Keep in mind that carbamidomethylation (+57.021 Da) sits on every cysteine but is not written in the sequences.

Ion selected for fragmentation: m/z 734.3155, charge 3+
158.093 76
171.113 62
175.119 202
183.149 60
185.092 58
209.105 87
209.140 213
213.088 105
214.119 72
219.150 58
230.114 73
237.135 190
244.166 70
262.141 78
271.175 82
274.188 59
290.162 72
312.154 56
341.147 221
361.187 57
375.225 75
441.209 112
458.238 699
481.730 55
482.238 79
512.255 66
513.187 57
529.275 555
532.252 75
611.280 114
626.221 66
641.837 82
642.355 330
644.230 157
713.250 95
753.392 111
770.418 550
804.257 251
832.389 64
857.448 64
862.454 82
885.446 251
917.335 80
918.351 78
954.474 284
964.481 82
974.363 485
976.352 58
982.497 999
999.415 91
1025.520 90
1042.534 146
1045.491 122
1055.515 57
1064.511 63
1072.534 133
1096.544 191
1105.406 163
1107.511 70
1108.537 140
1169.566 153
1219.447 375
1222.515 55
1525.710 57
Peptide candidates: {"HAGCSMCLGMNPDQLAPGER": "99%"}
Modifications: only the fixed ones
Molecular formula: C87H141N29O30S4
Precursor mass error: -1.6 ppm
Share of listed intensity explained: 65%
Bonds covered: 15 of 19
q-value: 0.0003
Species: Streptomyces rimosus
Stretches of unproven order: H1-A2, G3-S5, G18-E19
Identified fragments:
y1-17: 158.093
int. LG: 171.113
y1: 175.119
int. PD-28: 185.092
b2: 209.105
int. PD: 213.088
int. PDQ: 341.147
y3: 361.187
y4-17: 441.209
y4: 458.238
y5-17: 512.255
b5: 513.187
y5: 529.275
b6-18: 626.221
y6: 642.355
b6: 644.230
y7-17: 753.392
y7: 770.418
b7: 804.257
y8: 885.446
b8: 917.335
y9-18: 964.481
b9: 974.363
y9: 982.497
y10: 1096.544
b10: 1105.406
b11: 1219.447

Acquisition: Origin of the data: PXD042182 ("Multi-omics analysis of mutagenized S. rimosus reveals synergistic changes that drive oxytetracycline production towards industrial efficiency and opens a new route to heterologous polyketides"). This sample is of Streptomyces rimosus subsp. rimosus origin. Experimental condition: material: cells. Proteins were cut into peptides with trypsin. Instrument used: Q Exactive HF. These are deconvoluted peaks, so an ion of higher charge, the precursor included, can appear at its 1+ m/z.